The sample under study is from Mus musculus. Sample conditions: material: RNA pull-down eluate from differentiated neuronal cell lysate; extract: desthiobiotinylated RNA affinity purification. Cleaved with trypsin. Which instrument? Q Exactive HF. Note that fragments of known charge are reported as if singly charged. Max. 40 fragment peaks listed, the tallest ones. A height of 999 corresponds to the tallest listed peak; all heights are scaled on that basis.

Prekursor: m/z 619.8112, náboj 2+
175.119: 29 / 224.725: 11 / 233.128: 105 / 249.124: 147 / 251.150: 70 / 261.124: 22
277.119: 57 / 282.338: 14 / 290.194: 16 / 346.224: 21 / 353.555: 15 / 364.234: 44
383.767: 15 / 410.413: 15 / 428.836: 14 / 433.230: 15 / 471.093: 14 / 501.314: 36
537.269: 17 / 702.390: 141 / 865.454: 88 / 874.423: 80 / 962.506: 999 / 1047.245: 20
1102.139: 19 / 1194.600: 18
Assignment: FEPYSNPTKR
Confidence: 99%
Mods: none
Elemental formula: C56H83N15O17
Monoisotopic mass: 1237.6091 Da
Precursor error: -1.0 ppm
Bonds covered: 5 of 9
Source protein: Heterogeneous nuclear ribonucleoprotein M (Hnrnpm, Q9D0E1)
Location: 60-69
Precursor neutral mass: 1237.608 Da
Order taken from the database: F1-E2, S5-N6, P7-K9
Peak assignments: y_1 (175.119); int(PY-28) (233.128); a_2 (249.124); int(PY) (261.124); b_2 (277.119); y_7^2+ (433.230); y_4 (501.314); y_9-18^2+ (537.269); y_6 (702.390); y_7 (865.454); y_8 (962.506)